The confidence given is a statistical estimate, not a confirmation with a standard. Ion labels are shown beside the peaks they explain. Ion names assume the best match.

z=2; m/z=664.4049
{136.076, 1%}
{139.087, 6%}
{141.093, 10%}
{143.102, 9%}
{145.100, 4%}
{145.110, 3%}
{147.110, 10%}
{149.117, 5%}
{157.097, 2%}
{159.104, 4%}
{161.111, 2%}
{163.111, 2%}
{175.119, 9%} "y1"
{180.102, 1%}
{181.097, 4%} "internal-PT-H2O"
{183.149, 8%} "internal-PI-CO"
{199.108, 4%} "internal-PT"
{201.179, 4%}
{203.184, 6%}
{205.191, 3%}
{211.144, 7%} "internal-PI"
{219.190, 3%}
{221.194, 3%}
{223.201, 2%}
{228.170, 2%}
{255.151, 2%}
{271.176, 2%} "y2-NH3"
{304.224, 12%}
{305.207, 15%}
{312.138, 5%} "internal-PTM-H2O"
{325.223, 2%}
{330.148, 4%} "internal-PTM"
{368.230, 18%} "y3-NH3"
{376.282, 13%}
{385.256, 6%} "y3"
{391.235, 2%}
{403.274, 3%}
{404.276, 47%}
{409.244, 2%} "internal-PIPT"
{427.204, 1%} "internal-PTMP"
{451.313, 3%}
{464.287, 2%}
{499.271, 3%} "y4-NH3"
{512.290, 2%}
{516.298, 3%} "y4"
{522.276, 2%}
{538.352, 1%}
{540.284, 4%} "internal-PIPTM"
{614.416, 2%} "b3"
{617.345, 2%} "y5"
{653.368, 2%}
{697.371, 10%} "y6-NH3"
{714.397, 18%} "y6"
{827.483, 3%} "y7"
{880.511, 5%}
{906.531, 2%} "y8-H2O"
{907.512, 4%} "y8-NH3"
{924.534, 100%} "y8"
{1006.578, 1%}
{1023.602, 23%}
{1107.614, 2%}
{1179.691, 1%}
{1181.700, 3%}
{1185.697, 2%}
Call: (itraq8)-VPIPTMPIR (confidence 99%)
Modified residues: an iTRAQ 8-plex tag on the N-terminus
Molecular formula: C54[13C]7H106N15[15N]O14S
Monoisotopic mass: 1326.8000 Da
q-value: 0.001
Protein match: Titin (A0A480SN35)
Precursor neutral mass: 1326.795 Da

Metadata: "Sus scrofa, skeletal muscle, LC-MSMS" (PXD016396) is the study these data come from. organism=Sus scrofa domesticus. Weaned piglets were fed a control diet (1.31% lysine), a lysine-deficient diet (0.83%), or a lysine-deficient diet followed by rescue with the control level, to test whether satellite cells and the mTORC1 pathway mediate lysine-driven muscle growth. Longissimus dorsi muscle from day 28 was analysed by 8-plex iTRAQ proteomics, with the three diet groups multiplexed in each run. Conditions of this sample: run type: fraction series; strain: Duroc x Landrace x Large White crossbred; material: longissimus dorsi skeletal muscle; multiplexed diets: control (1.31% lysine), lysine deficiency (0.83% lysine), lysine rescue, pooled reference; fraction: 14. Digestion of the proteins employed trypsin. Mass spectrometer: Orbitrap Fusion. Fragmentation method: HCD.